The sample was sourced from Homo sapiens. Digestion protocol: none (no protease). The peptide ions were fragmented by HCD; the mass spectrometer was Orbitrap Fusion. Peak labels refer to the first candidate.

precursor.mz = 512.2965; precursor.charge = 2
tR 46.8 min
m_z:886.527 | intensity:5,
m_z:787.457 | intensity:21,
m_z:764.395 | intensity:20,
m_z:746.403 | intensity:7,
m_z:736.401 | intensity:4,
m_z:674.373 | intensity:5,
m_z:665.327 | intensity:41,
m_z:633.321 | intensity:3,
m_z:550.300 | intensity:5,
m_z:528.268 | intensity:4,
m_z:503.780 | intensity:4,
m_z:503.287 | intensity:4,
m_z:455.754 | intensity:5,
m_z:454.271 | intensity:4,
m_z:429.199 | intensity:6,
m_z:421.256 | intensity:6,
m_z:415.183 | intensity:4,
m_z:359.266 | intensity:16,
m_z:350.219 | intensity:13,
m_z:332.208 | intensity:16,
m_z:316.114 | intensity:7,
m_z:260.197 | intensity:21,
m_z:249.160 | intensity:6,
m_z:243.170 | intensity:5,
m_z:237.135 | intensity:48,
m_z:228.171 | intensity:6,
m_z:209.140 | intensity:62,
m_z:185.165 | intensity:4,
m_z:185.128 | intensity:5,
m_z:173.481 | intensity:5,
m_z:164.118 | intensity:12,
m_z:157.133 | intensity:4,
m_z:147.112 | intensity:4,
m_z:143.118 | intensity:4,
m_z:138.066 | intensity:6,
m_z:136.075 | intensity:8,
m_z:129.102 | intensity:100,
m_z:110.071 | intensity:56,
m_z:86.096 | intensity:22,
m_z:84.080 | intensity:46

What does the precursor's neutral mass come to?
With 1.00728 as the proton mass, (m/z − 1.00728) × 2 = 1022.578 Da.

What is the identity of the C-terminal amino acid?
Leucine or isoleucine [L/I].

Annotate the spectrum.
260.197 y2; 359.266 y3; 674.373 y6; 787.457 y7; 886.527 y8; 237.135 b2; 350.219 b3; 421.256 b4; 550.300 b5; 665.327 b6; 764.395 b7; 243.170 y2-17; 332.208 b3-18; 209.140 a2; 736.401 a7; 503.287 precursor-18^2; 503.780 precursor-17^2; 157.133 internal-IA-28; 185.128 internal-IA; 228.171 internal-VK; 316.114 internal-AED; 415.183 internal-AEDV; 429.199 internal-IAED; 84.080 K-17 immonium; 86.096 L/I immonium; 110.071 H immonium

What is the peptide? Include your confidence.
{"HVIAEDVKL": "99%"}

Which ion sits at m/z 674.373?
Ion y6 is the peak at m/z 674.373: the last 6 residues (AEDVKL), charge 1+.

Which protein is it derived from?
DNA-directed RNA polymerase II subunit RPB1 (POLR2A, P24928), residues 301 to 309.